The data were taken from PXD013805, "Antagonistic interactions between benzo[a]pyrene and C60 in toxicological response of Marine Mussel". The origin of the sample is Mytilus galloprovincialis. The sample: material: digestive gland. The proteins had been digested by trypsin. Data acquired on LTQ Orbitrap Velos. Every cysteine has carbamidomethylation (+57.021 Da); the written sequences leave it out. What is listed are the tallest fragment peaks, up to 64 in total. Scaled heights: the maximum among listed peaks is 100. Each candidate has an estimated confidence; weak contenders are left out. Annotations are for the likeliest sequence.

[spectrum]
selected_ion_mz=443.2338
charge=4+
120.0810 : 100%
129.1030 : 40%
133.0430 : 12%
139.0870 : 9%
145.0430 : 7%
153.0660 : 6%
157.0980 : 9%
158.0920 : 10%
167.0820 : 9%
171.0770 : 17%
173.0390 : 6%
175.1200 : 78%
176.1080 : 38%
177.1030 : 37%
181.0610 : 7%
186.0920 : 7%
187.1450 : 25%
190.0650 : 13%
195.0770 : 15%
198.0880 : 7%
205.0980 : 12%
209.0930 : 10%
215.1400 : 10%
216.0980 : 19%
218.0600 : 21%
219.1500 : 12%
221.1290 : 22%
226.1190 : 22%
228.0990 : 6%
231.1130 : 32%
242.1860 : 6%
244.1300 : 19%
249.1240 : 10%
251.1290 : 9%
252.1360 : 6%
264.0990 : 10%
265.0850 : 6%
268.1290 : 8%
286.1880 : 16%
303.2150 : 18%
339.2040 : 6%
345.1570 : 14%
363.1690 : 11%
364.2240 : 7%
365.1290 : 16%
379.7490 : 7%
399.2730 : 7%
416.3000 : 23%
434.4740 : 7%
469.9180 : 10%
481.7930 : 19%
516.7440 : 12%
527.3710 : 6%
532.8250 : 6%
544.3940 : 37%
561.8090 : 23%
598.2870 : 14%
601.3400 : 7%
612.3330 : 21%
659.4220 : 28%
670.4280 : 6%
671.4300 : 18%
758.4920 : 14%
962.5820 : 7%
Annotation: immonium F at 120.0810, immonium C(cam) at 133.0430, y1-NH3 at 158.0920, y1 at 175.1200, int GF-CO at 177.1030, int CG-CO at 190.0650, int TN-H2O at 198.0880, int GF at 205.0980, int TN at 216.0980, int CG at 218.0600, a2 at 221.1290, b2-H2O at 231.1130, int KL at 242.1860, int DK at 244.1300, b2 at 249.1240, y2-NH3 at 286.1880, y2 at 303.2150, b3-H2O at 345.1570, b3 at 363.1690, int CGF at 365.1290, y6²⁺ at 379.7490, y3-NH3 at 399.2730, y3 at 416.3000, y12³⁺ at 469.9180, y8²⁺ at 481.7930, y4-NH3 at 527.3710, y4 at 544.3940, y9²⁺ at 561.8090, y10²⁺ at 612.3330, y5 at 659.4220, y6 at 758.4920, y8 at 962.5820
Rank 1: FTNPSTCGFVDKLKR, 99%
Modified residues: only the fixed ones
Molecular formula: C78H124N22O23S
Share of listed intensity explained: 64%
Cleavages seen: 11 of 14
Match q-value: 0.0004
Protein match: DUF19 domain-containing protein (MGAL_10B086064, A0A8B6DBC4)
Species: Mytilus galloprovincialis
Measured neutral mass: 1768.906 Da
Order not fixed by the main ion series: F1-T2, P4-S5, G8-F9